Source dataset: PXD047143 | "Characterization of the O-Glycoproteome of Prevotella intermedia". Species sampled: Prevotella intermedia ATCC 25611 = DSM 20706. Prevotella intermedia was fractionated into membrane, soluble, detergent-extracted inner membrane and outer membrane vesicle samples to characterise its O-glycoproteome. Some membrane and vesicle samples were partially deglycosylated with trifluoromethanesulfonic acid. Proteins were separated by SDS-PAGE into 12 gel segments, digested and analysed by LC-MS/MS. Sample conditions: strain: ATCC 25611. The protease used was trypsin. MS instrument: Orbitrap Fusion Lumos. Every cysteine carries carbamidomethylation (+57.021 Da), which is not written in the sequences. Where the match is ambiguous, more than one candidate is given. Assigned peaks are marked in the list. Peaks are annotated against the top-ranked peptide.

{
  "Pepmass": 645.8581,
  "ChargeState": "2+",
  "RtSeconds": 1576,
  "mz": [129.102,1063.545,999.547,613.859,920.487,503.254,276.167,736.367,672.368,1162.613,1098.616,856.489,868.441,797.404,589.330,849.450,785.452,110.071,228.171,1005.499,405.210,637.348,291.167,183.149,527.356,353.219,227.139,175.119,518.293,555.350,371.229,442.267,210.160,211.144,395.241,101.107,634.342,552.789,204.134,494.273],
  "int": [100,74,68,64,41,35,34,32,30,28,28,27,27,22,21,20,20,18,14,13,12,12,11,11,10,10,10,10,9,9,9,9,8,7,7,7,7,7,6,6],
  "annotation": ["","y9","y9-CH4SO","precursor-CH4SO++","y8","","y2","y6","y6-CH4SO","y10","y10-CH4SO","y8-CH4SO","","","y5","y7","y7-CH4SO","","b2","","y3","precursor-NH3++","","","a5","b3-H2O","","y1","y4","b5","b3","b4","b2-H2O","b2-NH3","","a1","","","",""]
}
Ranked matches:
* KVE[+14.0157]AIM[+15.9949]AIETR 90%
Monoisotopic mass: 1289.7013 Da
Precursor error: +0.3 ppm
Explained intensity: 69%
Bonds covered: 10 of 10
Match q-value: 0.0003
Measured neutral mass: 1289.702 Da
Residues whose order the peaks leave open: none